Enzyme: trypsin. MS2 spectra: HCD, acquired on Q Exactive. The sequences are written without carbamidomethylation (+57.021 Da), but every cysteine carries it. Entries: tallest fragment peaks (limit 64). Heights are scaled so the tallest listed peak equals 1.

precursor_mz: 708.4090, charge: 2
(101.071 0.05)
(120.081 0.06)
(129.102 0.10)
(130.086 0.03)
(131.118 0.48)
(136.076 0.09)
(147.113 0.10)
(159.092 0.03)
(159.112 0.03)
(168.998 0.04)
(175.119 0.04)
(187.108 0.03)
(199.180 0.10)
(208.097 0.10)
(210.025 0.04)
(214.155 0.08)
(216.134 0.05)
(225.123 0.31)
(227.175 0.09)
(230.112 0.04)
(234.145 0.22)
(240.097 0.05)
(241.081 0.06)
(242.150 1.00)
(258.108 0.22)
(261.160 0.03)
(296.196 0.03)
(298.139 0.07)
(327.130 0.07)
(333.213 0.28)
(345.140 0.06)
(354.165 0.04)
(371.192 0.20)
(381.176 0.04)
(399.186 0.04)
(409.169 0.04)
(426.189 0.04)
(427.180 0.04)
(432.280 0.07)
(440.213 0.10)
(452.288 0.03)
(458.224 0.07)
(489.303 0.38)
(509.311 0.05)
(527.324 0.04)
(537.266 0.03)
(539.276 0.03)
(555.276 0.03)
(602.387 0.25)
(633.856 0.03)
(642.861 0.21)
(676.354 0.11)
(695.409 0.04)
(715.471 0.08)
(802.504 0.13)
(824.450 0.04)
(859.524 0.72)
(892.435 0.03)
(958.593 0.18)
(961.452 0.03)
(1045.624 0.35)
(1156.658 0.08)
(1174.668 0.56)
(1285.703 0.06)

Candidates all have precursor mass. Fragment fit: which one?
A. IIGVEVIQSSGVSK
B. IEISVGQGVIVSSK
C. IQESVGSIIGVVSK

C
The b and y ion matches total 4 for A, 2 for B and 15 for C.

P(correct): 0.99
Fragment ions: 242.150 b2 | 859.524 y9 | 1174.668 y12 | 489.303 y5 | 1045.624 y11 | 225.123 b2-NH3 | 333.213 y3 | 602.387 y6 | 234.145 y2 | 258.108 internal-QE | 642.861 y13-H2O²⁺ | 371.192 b3 | 958.593 y10 | 802.504 y8 | 129.102 y1-H2O | 147.113 y1 | 199.180 internal-II-CO | 440.213 b4-H2O | 227.175 internal-II | 1156.658 y12-H2O | 214.155 a2 | 715.471 y7 | 432.280 y4 | 327.130 internal-QES-H2O | 458.224 b4 | 1285.703 y13-NH3 | 345.140 internal-QES | 101.071 immonium Q | 240.097 internal-QE-H2O | 216.134 y2-H2O | 230.112 internal-QE-CO | 354.165 b3-NH3 | 159.112 internal-SV-CO | 187.108 internal-SV | 130.086 y1-NH3